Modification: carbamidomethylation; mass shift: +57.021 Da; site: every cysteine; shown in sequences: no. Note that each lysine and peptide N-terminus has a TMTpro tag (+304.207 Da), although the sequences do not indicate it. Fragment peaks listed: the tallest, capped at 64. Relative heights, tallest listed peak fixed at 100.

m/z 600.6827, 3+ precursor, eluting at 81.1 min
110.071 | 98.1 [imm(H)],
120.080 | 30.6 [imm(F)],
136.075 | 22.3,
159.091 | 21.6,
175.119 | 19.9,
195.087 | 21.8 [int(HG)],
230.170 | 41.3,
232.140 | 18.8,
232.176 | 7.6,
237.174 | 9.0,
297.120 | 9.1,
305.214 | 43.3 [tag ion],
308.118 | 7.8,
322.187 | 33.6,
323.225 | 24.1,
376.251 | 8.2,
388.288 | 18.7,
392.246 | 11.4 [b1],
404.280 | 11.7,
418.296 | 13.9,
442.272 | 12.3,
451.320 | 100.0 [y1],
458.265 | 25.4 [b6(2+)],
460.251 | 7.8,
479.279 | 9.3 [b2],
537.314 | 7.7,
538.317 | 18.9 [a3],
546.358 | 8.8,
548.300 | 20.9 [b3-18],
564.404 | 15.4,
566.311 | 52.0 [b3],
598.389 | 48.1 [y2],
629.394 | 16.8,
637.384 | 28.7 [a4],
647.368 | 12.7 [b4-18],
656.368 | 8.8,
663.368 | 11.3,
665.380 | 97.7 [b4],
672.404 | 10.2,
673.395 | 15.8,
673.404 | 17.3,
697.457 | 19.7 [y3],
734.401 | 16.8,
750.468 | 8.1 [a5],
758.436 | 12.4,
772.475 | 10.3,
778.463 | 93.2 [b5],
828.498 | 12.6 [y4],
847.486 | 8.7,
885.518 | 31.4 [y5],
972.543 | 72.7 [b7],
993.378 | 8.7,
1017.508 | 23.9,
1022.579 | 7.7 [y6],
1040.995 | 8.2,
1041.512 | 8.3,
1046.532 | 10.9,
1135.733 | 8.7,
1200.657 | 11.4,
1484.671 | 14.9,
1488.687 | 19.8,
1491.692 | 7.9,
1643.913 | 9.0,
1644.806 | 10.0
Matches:
  SSSVLHGMVFK, 0.99
Mods: only the fixed ones
Formula: C69[13C]14H136N16[15N]4O21S
Calculated mass: 1799.0261 Da
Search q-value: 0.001
Order not shown by the fragments: none

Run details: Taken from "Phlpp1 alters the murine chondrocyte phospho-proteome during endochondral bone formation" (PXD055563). Origin (species): Mus musculus. Conditions of this sample: material: chondrocytes; extract: total protein (unenriched); fraction: 07. Protein cleavage by trypsin. These spectra were measured on Orbitrap Fusion Lumos.